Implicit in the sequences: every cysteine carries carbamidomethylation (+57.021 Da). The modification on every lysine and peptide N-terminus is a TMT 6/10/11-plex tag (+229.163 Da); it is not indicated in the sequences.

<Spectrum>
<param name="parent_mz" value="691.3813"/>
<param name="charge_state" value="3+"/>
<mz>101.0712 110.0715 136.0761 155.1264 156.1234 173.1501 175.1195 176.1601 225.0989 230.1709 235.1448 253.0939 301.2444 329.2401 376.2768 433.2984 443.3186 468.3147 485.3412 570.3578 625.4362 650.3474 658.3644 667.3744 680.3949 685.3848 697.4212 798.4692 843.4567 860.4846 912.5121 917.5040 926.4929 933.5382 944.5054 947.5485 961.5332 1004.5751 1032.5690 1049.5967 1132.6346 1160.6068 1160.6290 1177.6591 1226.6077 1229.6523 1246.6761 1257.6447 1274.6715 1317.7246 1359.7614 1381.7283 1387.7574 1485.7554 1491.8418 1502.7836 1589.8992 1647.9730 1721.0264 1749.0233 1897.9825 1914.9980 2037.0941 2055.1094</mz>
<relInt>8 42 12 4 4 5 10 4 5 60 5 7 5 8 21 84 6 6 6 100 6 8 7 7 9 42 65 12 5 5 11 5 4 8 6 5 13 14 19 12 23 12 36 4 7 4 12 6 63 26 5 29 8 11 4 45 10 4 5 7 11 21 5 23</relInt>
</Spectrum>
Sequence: VRPDYTAQNLDHGK (99%)
Modifications: only the fixed ones; Bonds covered: 12 of 13; Protein: Small ribosomal subunit protein mS34 (MRPS34, P82930); Position in protein: 100-113; Residues whose order the peaks leave open: P3-D4
Peaks accounted for:
Imm-Q: 101.0712
Imm-H: 110.0715
Imm-Y: 136.0761
int(DH-CO): 225.0989
whole tag: 230.1709
int(DH): 253.0939
a1: 301.2444
b1: 329.2401
y1: 376.2768
y2: 433.2984
b2-NH3: 468.3147
b2: 485.3412
y3: 570.3578
y4-H2O: 667.3744
b4-NH3: 680.3949
y4: 685.3848
b4: 697.4212
y5: 798.4692
b5-NH3: 843.4567
b5: 860.4846
y6: 912.5121
a6: 933.5382
b6-NH3: 944.5054
b6: 961.5332
a7: 1004.5751
b7: 1032.5690
a8: 1132.6346
b8: 1160.6290
a9: 1246.6761
b9-NH3: 1257.6447
b9: 1274.6715
a10: 1359.7614
b10: 1387.7574
b11-NH3: 1485.7554
b11: 1502.7836

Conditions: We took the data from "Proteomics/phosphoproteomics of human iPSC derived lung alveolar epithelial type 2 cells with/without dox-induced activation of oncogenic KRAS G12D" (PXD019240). Sample origin: Homo sapiens. Sample conditions: strain: iPSC line with NKX2-1 GFP and SFTPC tdTomato reporters; material: iPSC-derived alveolar epithelial type 2 cells; genotype: doxycycline-inducible KRAS G12D in AAVS1; extract: whole proteome; tmt mix: doxycycline vs vehicle. Proteolysis was carried out with trypsin. Data acquired on Q Exactive HF-X. Where isotope peaks gave a fragment's charge, it was converted to its singly charged m/z.